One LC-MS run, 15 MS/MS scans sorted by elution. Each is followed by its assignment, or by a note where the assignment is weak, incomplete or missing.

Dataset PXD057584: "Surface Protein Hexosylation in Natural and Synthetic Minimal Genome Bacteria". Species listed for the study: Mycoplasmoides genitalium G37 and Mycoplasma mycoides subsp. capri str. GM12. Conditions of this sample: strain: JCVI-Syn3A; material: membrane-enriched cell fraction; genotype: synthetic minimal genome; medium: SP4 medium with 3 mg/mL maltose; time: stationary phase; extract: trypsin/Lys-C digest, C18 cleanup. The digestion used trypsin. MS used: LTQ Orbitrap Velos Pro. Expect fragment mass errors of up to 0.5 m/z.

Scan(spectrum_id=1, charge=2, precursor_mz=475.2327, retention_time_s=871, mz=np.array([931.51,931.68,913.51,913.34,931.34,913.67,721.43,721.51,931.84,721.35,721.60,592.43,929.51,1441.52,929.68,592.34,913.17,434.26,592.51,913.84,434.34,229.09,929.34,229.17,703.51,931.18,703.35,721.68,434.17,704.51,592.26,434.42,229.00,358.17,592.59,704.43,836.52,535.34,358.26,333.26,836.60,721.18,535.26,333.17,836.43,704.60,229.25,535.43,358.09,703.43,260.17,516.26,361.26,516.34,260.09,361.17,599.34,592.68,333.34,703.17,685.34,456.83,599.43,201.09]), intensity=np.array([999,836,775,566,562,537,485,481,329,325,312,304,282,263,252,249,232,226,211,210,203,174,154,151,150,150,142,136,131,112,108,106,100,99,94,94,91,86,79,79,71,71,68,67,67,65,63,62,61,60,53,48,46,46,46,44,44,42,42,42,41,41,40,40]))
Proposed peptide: LDEGTTSAR (highly likely)
From protein: Glycerol kinase (glpK, Q6MTY7) | Peptide ends: one end was not made by the enzyme
Fragment annotation: {"y3": 333.26, "y4": 434.26, "y5": 535.34, "y6": 592.43, "y7": 721.43, "y7++": 361.26, "y8": 836.52, "b2": 229.09, "b3": 358.17, "b5": 516.26, "y7-H2O": 703.51, "b6-H2O": 599.34, "a2": 201.09}

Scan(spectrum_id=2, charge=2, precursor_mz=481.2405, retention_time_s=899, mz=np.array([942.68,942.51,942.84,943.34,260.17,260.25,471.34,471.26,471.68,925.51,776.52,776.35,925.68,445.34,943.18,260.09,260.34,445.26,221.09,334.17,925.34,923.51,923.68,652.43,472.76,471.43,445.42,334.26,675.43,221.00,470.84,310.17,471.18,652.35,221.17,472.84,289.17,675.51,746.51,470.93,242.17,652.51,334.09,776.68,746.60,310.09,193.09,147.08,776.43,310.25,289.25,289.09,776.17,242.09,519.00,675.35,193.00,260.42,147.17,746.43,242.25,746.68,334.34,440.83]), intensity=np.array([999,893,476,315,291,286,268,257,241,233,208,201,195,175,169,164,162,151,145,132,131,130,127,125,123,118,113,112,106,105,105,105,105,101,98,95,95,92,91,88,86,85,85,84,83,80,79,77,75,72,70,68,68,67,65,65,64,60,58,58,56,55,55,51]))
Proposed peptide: NTAHVEYK (about even)
Fragment annotation: {"y1": 147.08, "y2": 310.17, "y5": 675.43, "y6": 746.51, "b6": 652.43}

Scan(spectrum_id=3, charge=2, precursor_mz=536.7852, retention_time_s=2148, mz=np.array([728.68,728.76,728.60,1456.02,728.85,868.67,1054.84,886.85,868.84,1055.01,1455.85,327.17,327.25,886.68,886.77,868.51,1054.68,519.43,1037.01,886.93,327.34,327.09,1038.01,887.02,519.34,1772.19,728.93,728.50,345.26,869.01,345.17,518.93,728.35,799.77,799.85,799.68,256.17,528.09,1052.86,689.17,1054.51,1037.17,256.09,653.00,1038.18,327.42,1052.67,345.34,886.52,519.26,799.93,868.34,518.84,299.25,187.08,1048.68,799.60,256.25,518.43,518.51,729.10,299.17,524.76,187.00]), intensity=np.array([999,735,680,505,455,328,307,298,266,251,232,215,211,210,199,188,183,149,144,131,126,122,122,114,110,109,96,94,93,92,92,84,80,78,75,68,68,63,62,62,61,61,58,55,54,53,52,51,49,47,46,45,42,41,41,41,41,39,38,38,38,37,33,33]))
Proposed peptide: GESAPANSVIK (about even)
Fragment annotation: {"y7": 728.68, "y8": 799.77, "y9": 886.85, "b4": 345.26, "y9-H2O": 868.84, "b3-H2O": 256.17, "b4-H2O": 327.17, "precursor-H2O++": 528.09}

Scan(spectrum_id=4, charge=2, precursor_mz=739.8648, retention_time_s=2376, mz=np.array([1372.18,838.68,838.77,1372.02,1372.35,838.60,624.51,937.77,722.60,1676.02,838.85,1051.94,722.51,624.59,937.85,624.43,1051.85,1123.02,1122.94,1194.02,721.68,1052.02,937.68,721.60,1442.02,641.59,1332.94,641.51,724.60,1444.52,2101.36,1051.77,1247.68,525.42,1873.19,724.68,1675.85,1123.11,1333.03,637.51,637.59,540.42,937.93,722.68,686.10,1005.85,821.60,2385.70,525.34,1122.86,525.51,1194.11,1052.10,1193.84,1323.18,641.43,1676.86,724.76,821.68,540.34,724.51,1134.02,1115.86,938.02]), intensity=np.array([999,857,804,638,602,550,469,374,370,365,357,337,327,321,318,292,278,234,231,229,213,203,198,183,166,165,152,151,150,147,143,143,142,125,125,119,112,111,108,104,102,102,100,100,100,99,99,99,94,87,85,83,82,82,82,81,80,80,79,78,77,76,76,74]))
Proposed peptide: GVEAANVNSYQQAK (highly likely)
From protein: L-threonine dehydratase catabolic TdcB (ilvA, A0AAE2EHC3) | Peptide ends: one end was not made by the enzyme
Fragment annotation: {"y5": 637.51, "y6": 724.60, "y7": 838.68, "y8": 937.77, "y9": 1051.94, "y10": 1123.02, "y11": 1194.02, "b7": 641.59, "b10": 1005.85, "b13": 1332.94, "y7-NH3": 821.60, "b6-NH3": 525.42, "b7-NH3": 624.59, "b11-H2O": 1115.86}

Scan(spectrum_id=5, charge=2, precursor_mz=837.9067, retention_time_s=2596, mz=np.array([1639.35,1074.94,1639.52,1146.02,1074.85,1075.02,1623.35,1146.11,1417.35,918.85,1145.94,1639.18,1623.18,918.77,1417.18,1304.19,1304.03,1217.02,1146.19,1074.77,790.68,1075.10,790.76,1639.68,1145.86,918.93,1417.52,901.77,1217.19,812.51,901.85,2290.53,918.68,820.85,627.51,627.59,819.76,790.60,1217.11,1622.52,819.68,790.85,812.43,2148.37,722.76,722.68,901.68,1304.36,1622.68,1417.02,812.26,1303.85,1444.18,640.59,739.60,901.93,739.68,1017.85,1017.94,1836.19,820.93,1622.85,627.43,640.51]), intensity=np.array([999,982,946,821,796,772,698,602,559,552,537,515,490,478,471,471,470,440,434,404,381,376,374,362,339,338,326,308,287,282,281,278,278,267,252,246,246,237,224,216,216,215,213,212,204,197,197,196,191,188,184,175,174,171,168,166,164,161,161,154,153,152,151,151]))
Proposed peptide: EELSAAGVQYGH(+57.02)QTK (less likely)
Fragment annotation: {"y5": 627.51, "y6": 790.68, "y7": 918.85, "y8": 1017.85, "y9": 1074.94, "y10": 1146.02, "y11": 1217.02, "y12": 1304.03, "y13": 1417.18, "y7-NH3": 901.85, "b7-H2O": 640.59, "b8-H2O": 739.60}

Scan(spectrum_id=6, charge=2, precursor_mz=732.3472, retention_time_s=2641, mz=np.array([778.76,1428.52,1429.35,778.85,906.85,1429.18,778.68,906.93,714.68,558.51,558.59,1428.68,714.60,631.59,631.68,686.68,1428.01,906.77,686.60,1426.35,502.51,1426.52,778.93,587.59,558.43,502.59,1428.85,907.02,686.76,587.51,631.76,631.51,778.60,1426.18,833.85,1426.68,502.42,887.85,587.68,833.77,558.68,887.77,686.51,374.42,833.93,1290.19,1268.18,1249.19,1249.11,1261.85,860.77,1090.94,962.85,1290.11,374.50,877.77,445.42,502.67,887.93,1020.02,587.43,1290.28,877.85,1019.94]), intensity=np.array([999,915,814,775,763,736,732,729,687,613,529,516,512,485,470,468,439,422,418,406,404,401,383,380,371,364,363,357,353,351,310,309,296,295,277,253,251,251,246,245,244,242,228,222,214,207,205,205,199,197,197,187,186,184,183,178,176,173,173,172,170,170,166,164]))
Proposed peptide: (+57.02)-ASDNLQFEQAQR (less likely)
Fragment annotation: {"y3": 374.42, "y4": 502.51, "y5": 631.59, "y6": 778.76, "y7": 906.85, "y8": 1020.02, "b4": 445.42, "b5": 558.51, "b6": 686.68, "b7": 833.85, "b8": 962.85, "b9": 1090.94, "a11": 1261.85}

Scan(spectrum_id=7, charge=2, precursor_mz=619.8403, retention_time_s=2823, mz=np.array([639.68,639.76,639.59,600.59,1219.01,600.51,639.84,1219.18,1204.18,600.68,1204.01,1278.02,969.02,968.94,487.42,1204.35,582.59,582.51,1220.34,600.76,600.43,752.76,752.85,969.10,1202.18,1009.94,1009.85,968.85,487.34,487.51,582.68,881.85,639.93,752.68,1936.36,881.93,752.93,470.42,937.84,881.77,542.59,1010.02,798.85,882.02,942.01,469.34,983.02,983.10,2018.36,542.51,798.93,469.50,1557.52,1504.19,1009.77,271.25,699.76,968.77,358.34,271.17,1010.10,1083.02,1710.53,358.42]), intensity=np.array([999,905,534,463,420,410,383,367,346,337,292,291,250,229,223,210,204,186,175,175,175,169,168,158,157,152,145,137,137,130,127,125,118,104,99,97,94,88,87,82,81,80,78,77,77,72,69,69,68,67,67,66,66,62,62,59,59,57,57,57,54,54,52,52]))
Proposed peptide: (+57.02)-VNSEIPAPVAGK (less likely)
Fragment annotation: {"y6": 542.59, "y7": 639.68, "y8": 752.76, "y9": 881.85, "y10": 969.02, "y11": 1083.02, "b2": 271.25, "b3": 358.34, "b4": 487.42, "b5": 600.59, "b4-H2O": 469.34, "b4-NH3": 470.42, "b5-H2O": 582.59}

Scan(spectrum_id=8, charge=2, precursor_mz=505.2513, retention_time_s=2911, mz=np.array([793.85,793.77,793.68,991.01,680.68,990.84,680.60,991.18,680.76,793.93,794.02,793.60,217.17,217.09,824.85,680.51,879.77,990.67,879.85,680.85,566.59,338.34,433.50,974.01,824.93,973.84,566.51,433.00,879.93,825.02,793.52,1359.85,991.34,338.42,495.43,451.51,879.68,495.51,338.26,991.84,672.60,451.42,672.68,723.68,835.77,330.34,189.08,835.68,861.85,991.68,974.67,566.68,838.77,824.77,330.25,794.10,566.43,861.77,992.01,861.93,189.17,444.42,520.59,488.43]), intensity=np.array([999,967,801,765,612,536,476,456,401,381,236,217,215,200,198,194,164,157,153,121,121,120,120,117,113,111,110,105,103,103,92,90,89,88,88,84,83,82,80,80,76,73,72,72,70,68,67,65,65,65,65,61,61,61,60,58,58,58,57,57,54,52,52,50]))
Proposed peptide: SEINDLYR (highly likely)
From protein: DNA-directed RNA polymerase subunit beta' (rpoC, Q6MRX5) | Peptide ends: one end was not made by the enzyme
Fragment annotation: {"y2": 338.34, "y3": 451.51, "y4": 566.59, "y5": 680.68, "y6": 793.85, "b2": 217.17, "b3": 330.34, "b4": 444.42, "b6": 672.60, "b7": 835.77, "y3-H2O": 433.50, "a2": 189.17}

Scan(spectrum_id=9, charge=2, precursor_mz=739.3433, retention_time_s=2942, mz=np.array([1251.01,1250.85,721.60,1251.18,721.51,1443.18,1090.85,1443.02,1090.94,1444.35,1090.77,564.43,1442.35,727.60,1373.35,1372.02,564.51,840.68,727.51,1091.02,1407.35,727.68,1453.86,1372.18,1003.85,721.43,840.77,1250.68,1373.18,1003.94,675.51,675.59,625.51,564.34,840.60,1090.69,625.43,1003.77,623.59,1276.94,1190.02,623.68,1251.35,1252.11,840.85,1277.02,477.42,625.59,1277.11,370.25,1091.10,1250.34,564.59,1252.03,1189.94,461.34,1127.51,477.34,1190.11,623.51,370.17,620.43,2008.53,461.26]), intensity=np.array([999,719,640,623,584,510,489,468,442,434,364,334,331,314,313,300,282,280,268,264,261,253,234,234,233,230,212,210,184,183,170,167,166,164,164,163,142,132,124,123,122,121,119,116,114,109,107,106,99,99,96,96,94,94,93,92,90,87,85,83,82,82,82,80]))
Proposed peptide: NSSVSYLYSSNEK (highly likely)
From protein: Membrane protein (TS59_0639, A0AAE2EHA5) | Peptide ends: one end was not made by the enzyme
Fragment annotation: {"y4": 477.42, "y5": 564.43, "y6": 727.60, "y7": 840.68, "y8": 1003.85, "y9": 1090.85, "y10": 1190.02, "y11": 1276.94, "b4-H2O": 370.25, "b6-H2O": 620.43}

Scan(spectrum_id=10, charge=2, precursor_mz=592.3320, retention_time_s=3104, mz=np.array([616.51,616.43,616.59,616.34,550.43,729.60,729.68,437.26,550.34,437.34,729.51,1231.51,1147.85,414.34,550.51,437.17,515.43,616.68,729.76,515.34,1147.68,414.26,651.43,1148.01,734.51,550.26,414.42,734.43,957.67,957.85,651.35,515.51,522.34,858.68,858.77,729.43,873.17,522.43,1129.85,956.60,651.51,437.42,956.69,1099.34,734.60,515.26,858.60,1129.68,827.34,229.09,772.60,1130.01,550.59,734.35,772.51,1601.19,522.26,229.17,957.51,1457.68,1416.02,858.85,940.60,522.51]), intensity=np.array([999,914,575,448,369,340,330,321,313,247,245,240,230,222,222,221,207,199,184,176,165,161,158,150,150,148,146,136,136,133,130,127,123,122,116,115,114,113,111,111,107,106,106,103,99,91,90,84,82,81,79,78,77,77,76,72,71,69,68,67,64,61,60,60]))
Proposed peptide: EPVEITTPVAK (highly likely)
From protein: Uracil phosphoribosyltransferase (upp, Q6MS86) | Peptide ends: one end was not made by the enzyme
Fragment annotation: {"y4": 414.34, "y5": 515.43, "y6": 616.51, "y7": 729.60, "y8": 858.68, "y9": 957.67, "y9-NH3": 940.60, "b4-H2O": 437.26, "b5-H2O": 550.43, "b6-H2O": 651.43}

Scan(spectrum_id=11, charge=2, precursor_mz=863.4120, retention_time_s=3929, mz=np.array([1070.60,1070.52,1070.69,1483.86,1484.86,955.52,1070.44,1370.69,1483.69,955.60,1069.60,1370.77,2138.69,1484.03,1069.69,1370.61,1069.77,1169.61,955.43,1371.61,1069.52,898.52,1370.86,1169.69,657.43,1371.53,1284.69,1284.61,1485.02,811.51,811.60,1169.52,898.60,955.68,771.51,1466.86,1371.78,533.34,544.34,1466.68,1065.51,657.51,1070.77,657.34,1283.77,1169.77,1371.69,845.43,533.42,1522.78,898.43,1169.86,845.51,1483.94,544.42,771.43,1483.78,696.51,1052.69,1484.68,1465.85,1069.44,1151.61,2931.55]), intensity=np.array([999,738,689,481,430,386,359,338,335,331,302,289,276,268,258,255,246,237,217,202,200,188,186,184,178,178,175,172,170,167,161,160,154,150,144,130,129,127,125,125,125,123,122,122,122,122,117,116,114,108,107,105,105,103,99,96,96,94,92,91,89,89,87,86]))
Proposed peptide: IEISDVNGSDYSLEGK (highly likely)
From protein: OB-fold nucleic acid binding domain protein (TS59_0545, A0AAE2EI10) | Peptide ends: one end was not made by the enzyme
Fragment annotation: {"y5": 533.34, "y6": 696.51, "y7": 811.51, "y8": 898.52, "y9": 955.52, "y10": 1069.60, "y12": 1283.77, "y13": 1370.69, "y14": 1483.86, "b6": 657.43, "b7": 771.51, "b14": 1522.78, "y10-NH3": 1052.69, "y11-NH3": 1151.61, "y14-H2O": 1465.85, "y14-NH3": 1466.86}

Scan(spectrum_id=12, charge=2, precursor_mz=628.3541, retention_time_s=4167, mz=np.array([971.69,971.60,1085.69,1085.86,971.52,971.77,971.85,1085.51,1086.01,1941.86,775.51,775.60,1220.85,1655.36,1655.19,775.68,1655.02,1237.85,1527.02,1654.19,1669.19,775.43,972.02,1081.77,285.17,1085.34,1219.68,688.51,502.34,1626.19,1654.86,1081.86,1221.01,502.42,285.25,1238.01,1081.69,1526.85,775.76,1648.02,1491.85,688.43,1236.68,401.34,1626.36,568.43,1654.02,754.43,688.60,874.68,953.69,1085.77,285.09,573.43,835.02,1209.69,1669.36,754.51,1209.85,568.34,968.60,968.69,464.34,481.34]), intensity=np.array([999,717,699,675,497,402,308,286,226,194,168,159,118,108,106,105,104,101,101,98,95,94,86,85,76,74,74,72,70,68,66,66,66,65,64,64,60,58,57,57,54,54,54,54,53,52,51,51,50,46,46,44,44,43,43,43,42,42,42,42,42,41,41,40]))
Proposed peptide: GLNPVSDATLIR (highly likely)
From protein: Ribosome-recycling factor (frr, P61306) | Peptide ends: one end was not made by the enzyme
Fragment annotation: {"y3": 401.34, "y4": 502.34, "y5": 573.43, "y6": 688.51, "y7": 775.51, "y8": 874.68, "y9": 971.69, "y10": 1085.69, "b3": 285.17, "b5": 481.34, "b6": 568.43, "b8": 754.43, "b10": 968.60, "b11": 1081.77, "y9-H2O": 953.69, "b5-NH3": 464.34}

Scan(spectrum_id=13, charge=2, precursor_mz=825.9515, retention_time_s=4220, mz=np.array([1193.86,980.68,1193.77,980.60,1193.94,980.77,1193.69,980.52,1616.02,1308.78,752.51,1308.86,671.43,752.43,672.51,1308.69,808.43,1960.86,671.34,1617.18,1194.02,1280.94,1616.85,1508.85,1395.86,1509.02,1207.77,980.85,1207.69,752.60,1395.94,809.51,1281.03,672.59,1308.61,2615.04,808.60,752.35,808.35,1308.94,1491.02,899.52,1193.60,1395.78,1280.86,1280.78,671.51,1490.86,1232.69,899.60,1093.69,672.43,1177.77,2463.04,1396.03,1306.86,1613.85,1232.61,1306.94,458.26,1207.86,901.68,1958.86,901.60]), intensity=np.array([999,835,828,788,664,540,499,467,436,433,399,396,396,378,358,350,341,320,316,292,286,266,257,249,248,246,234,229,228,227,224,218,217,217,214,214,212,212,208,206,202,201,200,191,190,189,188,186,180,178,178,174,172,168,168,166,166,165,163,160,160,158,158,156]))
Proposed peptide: AAIDSPDPVIVVEPTK (more likely than not)
Fragment annotation: {"y11": 1193.86, "y12": 1280.94, "y13": 1395.86, "y14": 1508.85, "b5": 458.26, "b12": 1177.77, "b13": 1306.86, "y14-H2O": 1491.02}

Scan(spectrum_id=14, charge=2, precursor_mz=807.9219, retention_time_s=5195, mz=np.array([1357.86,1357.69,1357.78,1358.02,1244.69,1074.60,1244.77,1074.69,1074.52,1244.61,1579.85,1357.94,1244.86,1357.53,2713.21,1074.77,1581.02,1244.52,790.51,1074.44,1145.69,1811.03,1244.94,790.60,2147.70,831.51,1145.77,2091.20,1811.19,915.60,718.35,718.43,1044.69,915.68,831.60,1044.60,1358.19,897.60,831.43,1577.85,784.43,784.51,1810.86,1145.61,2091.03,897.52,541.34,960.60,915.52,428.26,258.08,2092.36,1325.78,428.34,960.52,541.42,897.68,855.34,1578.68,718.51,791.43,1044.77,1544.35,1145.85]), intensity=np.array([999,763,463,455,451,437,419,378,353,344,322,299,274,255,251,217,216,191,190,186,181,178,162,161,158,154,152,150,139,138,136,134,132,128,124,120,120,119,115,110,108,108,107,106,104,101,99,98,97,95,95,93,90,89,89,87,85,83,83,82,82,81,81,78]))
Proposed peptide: (+57.02)-TVIGINEIDEAIDR (less likely)
Fragment annotation: {"y6": 718.35, "y7": 831.51, "y8": 960.60, "y9": 1074.60, "y11": 1244.69, "y12": 1357.86, "b2": 258.08, "b4": 428.26, "b5": 541.34, "b7": 784.43, "b8": 897.60, "b12": 1325.78}

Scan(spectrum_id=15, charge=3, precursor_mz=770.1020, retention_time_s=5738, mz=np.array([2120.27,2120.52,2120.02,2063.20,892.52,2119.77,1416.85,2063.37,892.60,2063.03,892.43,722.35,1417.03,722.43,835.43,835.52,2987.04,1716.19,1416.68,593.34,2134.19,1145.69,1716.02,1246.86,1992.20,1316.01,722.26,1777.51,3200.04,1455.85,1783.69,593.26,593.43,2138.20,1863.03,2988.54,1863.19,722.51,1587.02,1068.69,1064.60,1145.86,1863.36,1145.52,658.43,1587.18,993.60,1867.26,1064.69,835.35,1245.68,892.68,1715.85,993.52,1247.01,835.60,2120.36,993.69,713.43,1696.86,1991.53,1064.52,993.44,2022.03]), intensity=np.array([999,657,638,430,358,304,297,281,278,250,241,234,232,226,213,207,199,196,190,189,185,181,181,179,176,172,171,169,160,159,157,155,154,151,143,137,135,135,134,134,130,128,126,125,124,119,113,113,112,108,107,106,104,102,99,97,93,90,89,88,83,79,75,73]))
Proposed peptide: AVPLIKPESPIVATGIEFEAAR (almost certain)
From protein: DNA-directed RNA polymerase subunit beta (rpoB, Q6MRX6) | Peptide ends: one end was not made by the enzyme
Fragment annotation: {"y5": 593.34, "y6": 722.35, "y7": 835.43, "y8": 892.52, "y9": 993.60, "y10": 1064.60, "y20": 2138.20, "y20+++": 713.43, "b11": 1145.69, "b13++": 658.43, "b14": 1416.85, "b16": 1587.02, "b17": 1716.02, "b18": 1863.03, "b19": 1992.20, "b20": 2063.20, "b21": 2134.19, "b15-H2O": 1455.85}